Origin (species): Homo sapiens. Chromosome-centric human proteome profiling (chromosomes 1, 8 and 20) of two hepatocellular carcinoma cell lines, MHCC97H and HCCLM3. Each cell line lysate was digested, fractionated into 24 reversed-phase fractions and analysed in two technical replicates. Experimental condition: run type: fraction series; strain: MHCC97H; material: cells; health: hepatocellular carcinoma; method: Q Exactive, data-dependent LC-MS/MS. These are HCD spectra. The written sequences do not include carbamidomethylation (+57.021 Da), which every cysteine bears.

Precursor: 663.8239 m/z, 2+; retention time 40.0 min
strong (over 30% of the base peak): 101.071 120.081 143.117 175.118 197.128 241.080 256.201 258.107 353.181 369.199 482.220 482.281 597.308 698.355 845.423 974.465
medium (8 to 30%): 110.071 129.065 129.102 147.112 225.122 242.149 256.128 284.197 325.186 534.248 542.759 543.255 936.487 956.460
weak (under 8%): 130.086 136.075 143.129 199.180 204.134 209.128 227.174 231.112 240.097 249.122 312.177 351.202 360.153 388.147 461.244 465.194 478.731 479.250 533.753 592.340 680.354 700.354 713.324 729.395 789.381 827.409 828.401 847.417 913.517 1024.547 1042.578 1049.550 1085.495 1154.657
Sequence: (pyro)-QLQEFTDLGHR
Conf.: 0.99
Formula: C58H87N17O19
Mass error: -2.4 ppm
Intensity explained: 71%
Measured neutral mass: 1325.633 Da
Order taken from the database: Q1-L2
Matched peaks:
Q immonium: 101.071
H immonium: 110.071
F immonium: 120.081
y_1: 175.118
a_2: 197.128
b_2: 225.122
internal-FT-H2O: 231.112
internal-QE-H2O: 240.097
internal-LQ: 242.149
internal-FT: 249.122
internal-QE: 258.107
y_2: 312.177
a_3: 325.186
b_3: 353.181
y_3: 369.199
b_4-NH3: 465.194
y_8-H2O^2: 478.731
b_4: 482.220
y_4: 482.281
y_9-H2O^2: 542.759
y_9-NH3^2: 543.255
y_5: 597.308
y_6: 698.355
y_7-H2O: 827.409
y_7-NH3: 828.401
y_7: 845.423
y_8-H2O: 956.460
y_8: 974.465
y_9-NH3: 1085.495